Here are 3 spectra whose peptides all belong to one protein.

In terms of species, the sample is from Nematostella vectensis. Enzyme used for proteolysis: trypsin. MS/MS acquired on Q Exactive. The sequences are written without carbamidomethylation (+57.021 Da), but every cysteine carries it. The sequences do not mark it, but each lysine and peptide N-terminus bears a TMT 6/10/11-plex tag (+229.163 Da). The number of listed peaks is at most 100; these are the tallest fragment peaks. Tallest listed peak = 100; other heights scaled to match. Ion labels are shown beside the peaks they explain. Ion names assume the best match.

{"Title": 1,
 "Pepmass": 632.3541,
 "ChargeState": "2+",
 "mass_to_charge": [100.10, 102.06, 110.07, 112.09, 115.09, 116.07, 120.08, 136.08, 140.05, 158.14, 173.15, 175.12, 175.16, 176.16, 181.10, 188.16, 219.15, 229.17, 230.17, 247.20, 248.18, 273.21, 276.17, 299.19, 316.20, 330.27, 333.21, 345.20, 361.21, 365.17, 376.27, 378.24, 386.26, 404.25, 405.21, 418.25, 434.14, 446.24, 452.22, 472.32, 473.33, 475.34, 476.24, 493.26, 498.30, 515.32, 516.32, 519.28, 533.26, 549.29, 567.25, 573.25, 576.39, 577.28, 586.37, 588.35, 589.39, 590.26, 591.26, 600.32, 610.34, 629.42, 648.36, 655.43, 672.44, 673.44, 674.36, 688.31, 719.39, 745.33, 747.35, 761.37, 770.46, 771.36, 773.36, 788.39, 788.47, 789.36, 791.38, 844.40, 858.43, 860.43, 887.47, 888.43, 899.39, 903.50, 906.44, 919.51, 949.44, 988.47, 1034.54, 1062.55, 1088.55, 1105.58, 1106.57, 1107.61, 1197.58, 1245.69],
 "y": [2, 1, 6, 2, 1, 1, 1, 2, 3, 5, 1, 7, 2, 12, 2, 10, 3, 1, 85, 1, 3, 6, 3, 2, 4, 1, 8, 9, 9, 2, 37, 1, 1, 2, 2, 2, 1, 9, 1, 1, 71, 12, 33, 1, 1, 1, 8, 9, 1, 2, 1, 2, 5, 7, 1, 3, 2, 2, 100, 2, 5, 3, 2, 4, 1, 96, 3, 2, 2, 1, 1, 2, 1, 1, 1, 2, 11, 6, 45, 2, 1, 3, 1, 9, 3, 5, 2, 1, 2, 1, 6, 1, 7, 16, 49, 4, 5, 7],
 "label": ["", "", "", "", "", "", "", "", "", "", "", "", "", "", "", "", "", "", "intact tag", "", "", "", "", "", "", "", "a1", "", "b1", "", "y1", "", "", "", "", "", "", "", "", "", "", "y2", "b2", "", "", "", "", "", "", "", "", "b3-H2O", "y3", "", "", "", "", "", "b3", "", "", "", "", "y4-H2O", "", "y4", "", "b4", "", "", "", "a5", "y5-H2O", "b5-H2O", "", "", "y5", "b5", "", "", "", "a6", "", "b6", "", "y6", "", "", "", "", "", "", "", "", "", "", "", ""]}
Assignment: MDDPTVK (confident)

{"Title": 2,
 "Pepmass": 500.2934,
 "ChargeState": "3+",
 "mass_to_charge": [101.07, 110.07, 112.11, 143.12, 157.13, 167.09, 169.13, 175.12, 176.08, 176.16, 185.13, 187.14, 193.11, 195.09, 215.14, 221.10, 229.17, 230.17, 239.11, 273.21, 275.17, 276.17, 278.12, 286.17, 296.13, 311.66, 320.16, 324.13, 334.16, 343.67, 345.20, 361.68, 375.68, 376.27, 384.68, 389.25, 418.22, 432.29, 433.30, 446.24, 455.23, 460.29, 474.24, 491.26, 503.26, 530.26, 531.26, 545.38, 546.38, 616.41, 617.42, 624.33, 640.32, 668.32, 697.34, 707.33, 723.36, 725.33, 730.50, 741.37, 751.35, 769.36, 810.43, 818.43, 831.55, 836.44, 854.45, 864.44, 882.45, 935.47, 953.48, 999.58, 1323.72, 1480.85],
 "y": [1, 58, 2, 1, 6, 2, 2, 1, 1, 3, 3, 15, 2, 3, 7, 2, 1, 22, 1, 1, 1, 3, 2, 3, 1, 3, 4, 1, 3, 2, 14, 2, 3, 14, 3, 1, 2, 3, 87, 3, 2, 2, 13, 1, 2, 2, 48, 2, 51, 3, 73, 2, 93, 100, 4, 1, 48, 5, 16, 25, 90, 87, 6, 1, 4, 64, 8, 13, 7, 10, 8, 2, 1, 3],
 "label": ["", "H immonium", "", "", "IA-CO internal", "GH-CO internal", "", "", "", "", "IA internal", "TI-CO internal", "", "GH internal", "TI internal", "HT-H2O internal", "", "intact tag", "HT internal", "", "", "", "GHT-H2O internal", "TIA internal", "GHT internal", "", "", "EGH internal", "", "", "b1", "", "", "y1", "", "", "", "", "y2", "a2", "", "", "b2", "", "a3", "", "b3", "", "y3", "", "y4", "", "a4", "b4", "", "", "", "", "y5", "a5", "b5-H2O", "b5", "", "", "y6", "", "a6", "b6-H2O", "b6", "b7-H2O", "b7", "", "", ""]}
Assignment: DEGHTIAIGK (confident)

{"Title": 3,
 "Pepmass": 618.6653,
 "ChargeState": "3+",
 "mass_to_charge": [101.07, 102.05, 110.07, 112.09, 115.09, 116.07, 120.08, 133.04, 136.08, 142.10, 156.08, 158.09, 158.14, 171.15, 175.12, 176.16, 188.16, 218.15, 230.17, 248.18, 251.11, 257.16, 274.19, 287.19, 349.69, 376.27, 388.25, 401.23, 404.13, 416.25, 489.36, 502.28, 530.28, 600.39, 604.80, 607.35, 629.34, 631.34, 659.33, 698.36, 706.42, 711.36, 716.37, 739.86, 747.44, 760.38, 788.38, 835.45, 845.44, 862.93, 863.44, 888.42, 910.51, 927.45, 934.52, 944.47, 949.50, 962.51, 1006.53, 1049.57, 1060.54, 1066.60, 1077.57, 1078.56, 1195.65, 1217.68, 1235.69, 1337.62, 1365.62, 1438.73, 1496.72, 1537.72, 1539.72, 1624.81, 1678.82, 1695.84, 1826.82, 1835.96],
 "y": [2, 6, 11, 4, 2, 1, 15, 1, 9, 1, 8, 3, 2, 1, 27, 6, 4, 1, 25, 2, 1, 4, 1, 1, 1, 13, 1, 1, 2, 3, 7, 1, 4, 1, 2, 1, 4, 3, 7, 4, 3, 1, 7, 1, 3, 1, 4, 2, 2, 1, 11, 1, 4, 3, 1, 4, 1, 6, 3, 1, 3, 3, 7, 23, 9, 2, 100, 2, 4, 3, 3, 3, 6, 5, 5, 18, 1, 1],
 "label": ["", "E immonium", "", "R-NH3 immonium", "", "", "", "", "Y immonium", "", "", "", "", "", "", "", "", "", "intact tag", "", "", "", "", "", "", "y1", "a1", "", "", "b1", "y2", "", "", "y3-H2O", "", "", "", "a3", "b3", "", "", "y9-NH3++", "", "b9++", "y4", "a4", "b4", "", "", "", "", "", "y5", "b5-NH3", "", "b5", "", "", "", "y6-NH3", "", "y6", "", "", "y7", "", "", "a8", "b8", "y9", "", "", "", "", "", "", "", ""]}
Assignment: WNEERYEEIK (confident)

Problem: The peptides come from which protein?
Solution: Tr-type G domain-containing protein (NEMVEDRAFT_v1g85083, A7RKR5).

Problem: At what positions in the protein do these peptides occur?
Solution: MDDPTVK (177-183), WNEERYEEIK (184-193), DEGHTIAIGK (438-447).

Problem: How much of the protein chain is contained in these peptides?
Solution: They cover 27 of 453 residues (6%).